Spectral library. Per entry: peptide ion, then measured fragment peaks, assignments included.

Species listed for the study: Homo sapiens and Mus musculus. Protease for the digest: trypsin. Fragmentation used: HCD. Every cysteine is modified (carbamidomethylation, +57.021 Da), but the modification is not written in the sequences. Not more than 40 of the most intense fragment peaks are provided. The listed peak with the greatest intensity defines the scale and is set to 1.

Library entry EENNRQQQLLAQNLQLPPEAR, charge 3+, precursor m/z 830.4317
175.12 : 0.062 "y1"
242.15 : 0.048 "internal QL"
246.16 : 0.117 "y2"
285.16 : 0.155 "y5^2+"
314.14 : 0.076 "internal AQN"
356.19 : 0.065 "internal QNL"
427.23 : 0.066 "internal LAQN"
472.25 : 0.080 "y4"
505.23 : 0.067 "b8-H2O^2+"
505.72 : 0.075 "b8-NH3^2+"
514.23 : 0.147 "b8^2+"
552.27 : 0.050 "y5-NH3"
556.77 : 0.064
561.77 : 0.056 "b9-H2O^2+"
562.26 : 0.072 "b9-NH3^2+"
569.30 : 1.000 "y5"
570.77 : 0.190 "b9^2+"
627.31 : 0.086 "b10^2+"
662.83 : 0.061 "b11^2+"
682.39 : 0.327 "y6"
701.41 : 0.054
775.38 : 0.049 "b13-NH3^2+"
783.88 : 0.074 "b13^2+"
793.42 : 0.070 "y7-NH3"
810.45 : 0.416 "y7"
840.42 : 0.143 "b14^2+"
899.40 : 0.081 "b7"
923.53 : 0.165 "y8"
1027.45 : 0.132 "b8"
1037.57 : 0.217 "y9"
1122.52 : 0.048 "b9-H2O"
1140.54 : 0.203 "b9"
1148.59 : 0.055
1165.63 : 0.122 "y10"
1235.61 : 0.049 "b10-H2O"
1236.66 : 0.190 "y11"
1253.62 : 0.280 "b10"
1324.66 : 0.192 "b11"
1349.76 : 0.050 "y12"
1452.74 : 0.073
Confidence: confident

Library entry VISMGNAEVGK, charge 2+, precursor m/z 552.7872
110.07 : 0.217
129.10 : 0.506 "y1-H2O"
130.09 : 0.361 "y1-NH3"
136.07 : 0.150
143.08 : 0.106
143.12 : 0.096
147.11 : 0.659 "y1"
170.09 : 0.161
171.11 : 0.080
175.12 : 0.179
185.16 : 1.000 "a2"
201.12 : 0.070 "internal IS"
204.13 : 0.067 "y2"
213.16 : 0.280 "b2"
218.10 : 0.117
241.13 : 0.074
246.09 : 0.067
258.15 : 0.068
260.20 : 0.083
272.17 : 0.505
317.22 : 0.199
377.23 : 0.075
432.24 : 0.104 "y4"
535.78 : 0.090
543.78 : 0.197
674.35 : 0.261 "y7"
754.36 : 0.070
770.35 : 0.077
786.34 : 0.102
787.36 : 0.088
805.39 : 0.146 "y8"
843.36 : 0.172
845.38 : 0.114
858.39 : 0.073
874.41 : 0.067 "y9-H2O"
891.42 : 0.097
892.42 : 0.957 "y9"
912.45 : 0.076
928.45 : 0.099
956.44 : 0.112
Confidence: confident

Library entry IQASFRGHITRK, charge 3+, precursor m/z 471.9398
110.07 : 0.012 "H immonium"
120.08 : 0.013 "F immonium"
129.10 : 0.029 "y1-H2O"
130.09 : 0.014 "y1-NH3"
131.12 : 0.147
147.11 : 0.013 "y1"
155.08 : 0.012
175.12 : 0.015
208.10 : 0.025
214.15 : 0.016 "a2"
225.12 : 0.058 "b2-NH3"
242.15 : 0.095 "b2"
313.19 : 0.013 "b3"
385.54 : 0.020
385.87 : 0.033
404.26 : 0.013 "y3"
422.57 : 0.012
428.24 : 0.071
428.57 : 0.116
460.26 : 0.014
462.24 : 0.012 "internal ASFR"
487.27 : 0.038
507.80 : 0.024 "y8^2+"
513.78 : 0.027
514.28 : 0.030
517.34 : 0.013 "y4"
522.79 : 0.284
542.81 : 0.015 "y9-NH3^2+"
551.32 : 0.111 "y9^2+"
569.31 : 0.026
577.82 : 0.052 "y10-H2O^2+"
578.32 : 0.167
586.83 : 1.000 "y10^2+"
633.34 : 0.021
633.84 : 0.052
634.34 : 0.016
641.86 : 0.053 "y11-H2O^2+"
642.35 : 0.259 "y11-NH3^2+"
650.86 : 0.548 "y11^2+"
711.43 : 0.027 "y6"
Confidence: confident